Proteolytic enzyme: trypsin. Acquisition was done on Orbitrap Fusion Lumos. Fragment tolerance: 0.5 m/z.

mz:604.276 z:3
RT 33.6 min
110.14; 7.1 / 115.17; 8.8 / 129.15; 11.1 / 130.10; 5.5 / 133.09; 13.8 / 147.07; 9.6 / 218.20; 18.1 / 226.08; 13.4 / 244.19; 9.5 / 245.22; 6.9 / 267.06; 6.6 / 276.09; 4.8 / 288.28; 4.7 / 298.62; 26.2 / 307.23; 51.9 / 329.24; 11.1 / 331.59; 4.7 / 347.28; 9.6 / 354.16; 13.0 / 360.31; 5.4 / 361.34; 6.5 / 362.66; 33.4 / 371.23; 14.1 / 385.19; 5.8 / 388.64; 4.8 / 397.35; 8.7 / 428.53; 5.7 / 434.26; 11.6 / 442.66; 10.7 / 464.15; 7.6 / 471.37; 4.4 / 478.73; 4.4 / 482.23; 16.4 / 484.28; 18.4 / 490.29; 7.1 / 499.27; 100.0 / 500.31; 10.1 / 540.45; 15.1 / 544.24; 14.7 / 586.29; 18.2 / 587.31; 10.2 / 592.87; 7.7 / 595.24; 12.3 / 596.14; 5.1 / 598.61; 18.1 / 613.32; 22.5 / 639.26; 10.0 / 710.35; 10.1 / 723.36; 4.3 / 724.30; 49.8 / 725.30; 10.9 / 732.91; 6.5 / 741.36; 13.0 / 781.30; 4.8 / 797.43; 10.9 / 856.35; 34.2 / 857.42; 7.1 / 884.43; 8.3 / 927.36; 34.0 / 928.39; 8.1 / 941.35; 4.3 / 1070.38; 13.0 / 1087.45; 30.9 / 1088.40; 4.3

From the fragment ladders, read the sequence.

The precursor ion (m/z 604.276, charge 3+) has a neutral mass of 1809.806 Da.

y ladder, read from the C-terminal end, beginning with water plus a proton (19.018):
y1 147.07: +128.05 = K/Q
y2 218.20: +71.13 = A
y3 347.28: +129.08 = E
y4 484.28: +137.00 = H
y5 613.32: +129.04 = E
y6 741.36: +128.04 = K/Q
y7 856.35: +114.99 = D
y8 927.36: +71.01 = A
y9 1087.45: +160.09 = C(+57.02)
Last y -> MH+ (whole peptide): 723.36 = a gap of unknown composition

b ladder from the N-terminus, baseline proton = 1.007:
b? 385.19: +384.18 = a gap of unknown composition
b? 499.27: +114.08 = N
b? 884.43: +385.16 = a gap of unknown composition

Given the precursor mass, the b ion at 499.27 and the y ion at 1087.45 break bonds that are 225.10 apart: perhaps K/Q + P (order unknown)

Putting the steps together: {384.18}N{225.10}C(cam)AD(K/Q)EHEA(K/Q). This is not a full sequence.

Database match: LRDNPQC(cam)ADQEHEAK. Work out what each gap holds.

Gap 384.18 -> LRD (384.212)
Gap 225.10 -> PQ (225.111)
Whole peptide: calculated 1809.806 Da, measured 1809.806.

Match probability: 0.99
Peak identities:
110.14	immonium H
129.15	y1-H2O+
147.07	y1+
218.20	y2+
298.62	b5++
307.23	y5++
329.24	y3-H2O+
347.28	y3+
362.66	b6++
371.23	y6++
385.19	b3+
442.66	b7++
464.15	y8++
471.37	a4+
482.23	b4-NH3+
484.28	y4+
499.27	b4+
500.31	b4+ isotope
544.24	y9++
595.24	y5-H2O+
596.14	y5-H2O+ isotope
598.61	parent-H2O+++
613.32	y5+
723.36	y6-H2O+
732.91	b12++
741.36	y6+
797.43	b13++
856.35	y7+
857.42	y7+ isotope
884.43	b7+
927.36	y8+
928.39	y8+ isotope
1070.38	b9+ or y9-NH3+
1087.45	y9+
1088.40	y9+ isotope